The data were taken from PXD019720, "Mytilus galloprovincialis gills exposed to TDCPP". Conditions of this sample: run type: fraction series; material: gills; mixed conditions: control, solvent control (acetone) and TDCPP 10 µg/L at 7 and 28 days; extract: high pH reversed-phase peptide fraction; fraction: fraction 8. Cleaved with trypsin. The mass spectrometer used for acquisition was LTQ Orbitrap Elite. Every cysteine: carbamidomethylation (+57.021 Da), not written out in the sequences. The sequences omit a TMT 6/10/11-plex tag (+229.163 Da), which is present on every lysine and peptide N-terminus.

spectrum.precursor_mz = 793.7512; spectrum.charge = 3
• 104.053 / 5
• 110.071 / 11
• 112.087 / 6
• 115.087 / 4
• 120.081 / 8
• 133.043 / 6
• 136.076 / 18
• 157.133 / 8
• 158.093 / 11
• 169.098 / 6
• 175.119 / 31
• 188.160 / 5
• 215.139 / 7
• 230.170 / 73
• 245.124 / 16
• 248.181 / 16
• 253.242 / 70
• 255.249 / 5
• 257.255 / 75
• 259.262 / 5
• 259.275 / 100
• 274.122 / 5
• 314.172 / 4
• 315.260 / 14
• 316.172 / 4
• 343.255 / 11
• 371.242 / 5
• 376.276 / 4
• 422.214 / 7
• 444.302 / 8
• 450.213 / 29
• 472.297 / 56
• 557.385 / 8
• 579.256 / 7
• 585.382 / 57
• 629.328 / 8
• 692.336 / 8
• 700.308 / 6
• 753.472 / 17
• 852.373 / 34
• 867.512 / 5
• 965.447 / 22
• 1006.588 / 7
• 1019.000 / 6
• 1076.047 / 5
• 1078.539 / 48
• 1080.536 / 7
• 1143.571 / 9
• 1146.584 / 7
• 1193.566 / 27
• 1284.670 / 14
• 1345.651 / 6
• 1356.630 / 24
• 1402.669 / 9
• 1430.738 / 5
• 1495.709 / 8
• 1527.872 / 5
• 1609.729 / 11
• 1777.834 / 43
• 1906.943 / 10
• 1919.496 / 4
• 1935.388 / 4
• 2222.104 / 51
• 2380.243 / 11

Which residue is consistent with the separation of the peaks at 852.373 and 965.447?
Observed 113.074, residue mass 113.084, matched to leucine or isoleucine (L/I).

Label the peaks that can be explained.
* 175.119 = y(1)
* 450.213 = y(4)
* 579.256 = y(5)
* 692.336 = y(6)
* 852.373 = y(7)
* 965.447 = y(8)
* 1078.539 = y(9)
* 1193.566 = y(10)
* 1356.630 = y(11)
* 1019.000 = y(17)(2+)
* 343.255 = b(1)
* 472.297 = b(2)
* 585.382 = b(3)
* 753.472 = b(5)
* 867.512 = b(6)
* 1527.872 = b(11)
* 158.093 = y(1)-17
* 245.124 = y(2)-17
* 1495.709 = y(12)-17
* 1777.834 = y(15)-17
* 1006.588 = b(7)-17
* 1284.670 = b(9)-17
* 315.260 = a(1)
* 444.302 = a(2)
* 557.385 = a(3)
* 169.098 = internal PA
* 274.122 = internal LC
* 104.053 = imm(M)
* 112.087 = imm(R-17)
* 133.043 = imm(C(cam))
* 136.076 = imm(Y)
* 230.170 = cleaved tag

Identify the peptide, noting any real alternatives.
1) IEIPANRYDLLCIEGMSR	0.99

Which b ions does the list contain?
b1, b2, b3, b5, b6 and b11.

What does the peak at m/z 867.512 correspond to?
Identity of m/z 867.512: b(6) - the first 6 residues (IEIPAN), charge 1+.